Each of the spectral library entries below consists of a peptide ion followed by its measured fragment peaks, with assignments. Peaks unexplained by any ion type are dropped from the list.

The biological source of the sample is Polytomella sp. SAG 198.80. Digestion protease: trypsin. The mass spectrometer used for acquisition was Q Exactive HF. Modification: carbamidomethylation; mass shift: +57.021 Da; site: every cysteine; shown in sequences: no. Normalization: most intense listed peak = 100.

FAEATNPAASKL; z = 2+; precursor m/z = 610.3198
120.081	31	Imm-F
191.118	31	a_2
219.113	26	b_2
240.134	10	int PAA
327.166	10	int PAAS
347.228	10	y_3
348.155	15	b_3
418.267	12	y_4
455.264	21	int PAASK
586.355	100	y_6
801.445	34	y_8
872.477	44	y_9
1001.520	53	y_10
Reliability: secure, 99%